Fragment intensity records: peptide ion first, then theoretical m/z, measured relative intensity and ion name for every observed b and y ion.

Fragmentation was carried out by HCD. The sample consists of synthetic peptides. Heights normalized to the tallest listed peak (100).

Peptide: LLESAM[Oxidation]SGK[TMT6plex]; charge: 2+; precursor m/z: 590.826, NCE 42
227.175 43 b2
334.186 5 y4++
356.218 4 b3
376.276 31 y1
433.297 65 y2
520.329 100 y3
667.365 13 y4
738.402 5 y5
825.434 6 y6
954.476 4 y7

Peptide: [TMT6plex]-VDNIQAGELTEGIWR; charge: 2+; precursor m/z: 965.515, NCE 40
175.119 61 y1
329.239 36 b1
361.198 14 y2
444.266 100 b2
474.282 2 y3
531.304 60 y4
558.308 74 b3
660.346 6 y5
671.393 29 b4
761.394 6 y6
799.451 30 b5
870.488 10 b6
874.478 12 y7
927.510 9 b7
1003.521 2 y8
1056.552 15 b8
1060.542 6 y9
1131.579 8 y10
1169.636 2 b9
1259.638 4 y11
1372.722 2 y12
1456.748 1 b12
1486.765 4 y13
1601.792 1 y14
1755.911 2 b14

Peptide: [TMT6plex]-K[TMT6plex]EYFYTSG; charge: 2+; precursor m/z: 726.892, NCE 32
163.071 12 y2
264.119 9 y3
427.182 2 y4
513.805 100 b4++
587.428 7 b1
595.337 85 b5++
645.860 50 b6++
689.376 13 b7++
716.471 8 b2
879.534 9 b3
1026.602 11 b4
1189.666 4 b5

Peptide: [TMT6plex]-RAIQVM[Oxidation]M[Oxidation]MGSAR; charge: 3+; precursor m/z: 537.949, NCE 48
175.119 100 y1
193.639 34 b1++
229.158 22 b2++
246.156 14 y2
261.129 2 y5++
285.700 16 b3++
333.188 8 y3
349.729 89 b4++
386.271 19 b1
390.210 51 y4
399.263 38 b5++
457.308 12 b2
472.781 16 b6++
521.250 38 y5
570.393 27 b3
578.270 2 y10++
698.451 25 b4
797.519 6 b5

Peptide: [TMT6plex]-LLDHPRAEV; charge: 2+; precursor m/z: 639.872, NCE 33
343.254 13 b1
456.338 5 b2
474.267 3 y4
481.293 9 b6++
516.811 3 b7++
571.365 100 b3
581.333 13 b8++
708.379 92 y6
823.406 4 y7
936.490 8 y8

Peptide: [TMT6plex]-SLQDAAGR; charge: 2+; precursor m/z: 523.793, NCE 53
175.119 78 y1
232.140 15 y2
303.178 12 y3
317.202 69 b1
374.215 100 y4
430.286 54 b2
489.242 9 y5
558.345 27 b3
617.300 4 y6
673.372 87 b4
730.384 3 y7
744.409 8 b5